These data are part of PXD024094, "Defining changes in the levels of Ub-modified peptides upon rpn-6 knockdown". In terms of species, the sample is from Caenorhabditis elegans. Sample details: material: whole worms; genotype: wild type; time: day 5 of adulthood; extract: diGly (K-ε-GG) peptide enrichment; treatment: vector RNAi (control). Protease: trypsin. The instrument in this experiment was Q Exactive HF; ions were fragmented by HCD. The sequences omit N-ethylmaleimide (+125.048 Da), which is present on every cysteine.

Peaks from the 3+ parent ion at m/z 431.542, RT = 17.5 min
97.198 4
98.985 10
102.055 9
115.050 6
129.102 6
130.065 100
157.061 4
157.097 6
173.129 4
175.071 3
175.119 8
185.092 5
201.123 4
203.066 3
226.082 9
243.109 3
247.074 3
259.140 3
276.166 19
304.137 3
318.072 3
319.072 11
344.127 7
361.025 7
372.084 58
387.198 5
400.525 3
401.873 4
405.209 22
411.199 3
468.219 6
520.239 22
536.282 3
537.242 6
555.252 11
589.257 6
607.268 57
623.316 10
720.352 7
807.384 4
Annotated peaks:
ion	m/z
y5+	607.268
y4+	520.239
y3+	405.209
y2+	276.166
b4-H2O+	555.252
a1+	102.055
b2-H2O+	226.082
y1+	175.119
y6+	720.352
b3-H2O+	468.219
y5-H2O+	589.257
y3-H2O+	387.198
int. SL-CO	173.129
y7+	807.384
int. SL	201.123
int. SD-CO	175.071
int. SD	203.066
y2-NH3+	259.140
y5++	304.137
Peptide call: ENK(gg)SLSDETR
Probability correct: 99%
Modified residues: a diglycine remnant of ubiquitin on K3 | Formula: C50H85N17O23 | Monoisotopic mass: 1291.6004 Da | Intensity explained: 44% | Bond coverage: 7 of 9 | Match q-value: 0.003 | Protein: Myosin-2 (myo-2, P12845) | Stretches of unproven order: E1-K3